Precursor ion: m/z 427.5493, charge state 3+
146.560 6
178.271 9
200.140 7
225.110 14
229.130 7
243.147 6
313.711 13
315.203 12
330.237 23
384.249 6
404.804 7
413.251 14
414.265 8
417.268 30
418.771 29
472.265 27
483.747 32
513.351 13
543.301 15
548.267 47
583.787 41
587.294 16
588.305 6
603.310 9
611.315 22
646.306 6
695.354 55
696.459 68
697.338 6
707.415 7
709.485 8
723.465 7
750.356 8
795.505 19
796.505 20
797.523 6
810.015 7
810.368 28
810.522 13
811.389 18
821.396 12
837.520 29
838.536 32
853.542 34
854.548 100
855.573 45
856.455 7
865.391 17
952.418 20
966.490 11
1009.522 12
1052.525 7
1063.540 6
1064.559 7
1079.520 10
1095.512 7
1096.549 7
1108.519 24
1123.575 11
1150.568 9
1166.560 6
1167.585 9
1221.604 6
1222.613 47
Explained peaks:
mz,ion
603.310,y5
472.265,z4
587.294,z5 +D
750.356,z6 +Y
865.391,z7 +D
952.418,z8 +S
1108.519,z9 +R
330.237,c2 +RR
417.268,c3 +S
695.354,c5 +DY
966.490,c7 +DR
483.747,c7++
548.267,c8++ +E
1166.560,c9 +A
583.787,c9++
Hits:
1) RRSDYDREAL	secure, 99%
Elemental formula: C52H85N19O19; Backbone bonds with an ion: 9 of 9; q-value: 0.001; Source protein: Reticulocalbin-2 (RCN2, Q14257); Taxon: Homo sapiens; Measured neutral mass: 1279.626 Da

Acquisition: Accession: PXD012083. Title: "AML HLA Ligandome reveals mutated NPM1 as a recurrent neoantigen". Species: Homo sapiens. Sample details: clinical group: acute myeloid leukemia; extract: HLA-bound peptides (immunoprecipitation). A protease was not used on the sample before the peptides were measured. Fragmented using EThcD.